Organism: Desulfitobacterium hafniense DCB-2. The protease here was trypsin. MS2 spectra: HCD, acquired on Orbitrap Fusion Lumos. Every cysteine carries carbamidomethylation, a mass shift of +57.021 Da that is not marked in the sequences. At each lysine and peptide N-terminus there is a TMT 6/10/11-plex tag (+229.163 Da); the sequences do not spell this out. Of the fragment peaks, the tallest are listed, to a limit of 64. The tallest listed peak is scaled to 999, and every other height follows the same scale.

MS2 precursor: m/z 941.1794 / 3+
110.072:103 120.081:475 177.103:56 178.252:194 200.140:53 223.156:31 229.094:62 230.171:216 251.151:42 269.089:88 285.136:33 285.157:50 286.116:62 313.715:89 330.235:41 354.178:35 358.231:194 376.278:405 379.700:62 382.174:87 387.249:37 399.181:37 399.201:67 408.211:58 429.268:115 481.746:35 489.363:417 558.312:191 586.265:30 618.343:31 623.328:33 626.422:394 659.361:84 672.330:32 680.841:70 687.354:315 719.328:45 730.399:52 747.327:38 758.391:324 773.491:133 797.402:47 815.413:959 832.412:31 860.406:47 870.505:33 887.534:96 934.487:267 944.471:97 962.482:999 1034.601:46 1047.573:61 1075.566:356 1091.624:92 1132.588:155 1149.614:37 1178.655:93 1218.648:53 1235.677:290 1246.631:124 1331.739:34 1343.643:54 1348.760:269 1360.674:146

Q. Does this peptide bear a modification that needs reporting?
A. Negative.

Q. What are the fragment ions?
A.
- 376.278: y1
- 489.363: y2
- 626.422: y3
- 313.715: y3(2+)
- 773.491: y4
- 387.249: y4(2+)
- 887.534: y5
- 1034.601: y6
- 1091.624: y7
- 1178.655: y8
- 1235.677: y9
- 618.343: y9(2+)
- 1348.760: y10
- 358.231: b1
- 429.268: b2
- 558.312: b3
- 687.354: b4
- 758.391: b5
- 815.413: b6
- 962.482: b7
- 1075.566: b8
- 1132.588: b9
- 1246.631: b10
- 1360.674: b11
- 870.505: y5-NH3
- 1218.648: y9-NH3
- 1331.739: y10-NH3
- 797.402: b6-H2O
- 944.471: b7-H2O
- 1343.643: b11-NH3
- 330.235: a1
- 659.361: a4
- 730.399: a5
- 934.487: a7
- 1047.573: a8
- 223.156: internal HL-CO
- 229.094: internal NN
- 251.151: internal HL
- 285.136: internal FH
- 285.157: internal LGN
- 286.116: internal GNN
- 399.181: internal NFH
- 399.201: internal LGNN
- 110.072: imm(H)
- 120.081: imm(F)
- 230.171: cleaved tag

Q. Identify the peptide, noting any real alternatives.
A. QAEEAGFLGNNILGSGFNFHLK
P(correct): 99%

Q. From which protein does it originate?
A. NADH dehydrogenase (Quinone) (Dhaf_1397, B8FNS8), residues 253 to 274.

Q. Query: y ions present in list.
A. y1, y2, y3, y4, y5, y6, y7, y8, y9 and y10.

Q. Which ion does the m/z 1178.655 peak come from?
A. m/z 1178.655 is due to y8, that is, the last 8 residues (SGFNFHLK), charge 1+.

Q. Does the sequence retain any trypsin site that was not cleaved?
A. No missed sites.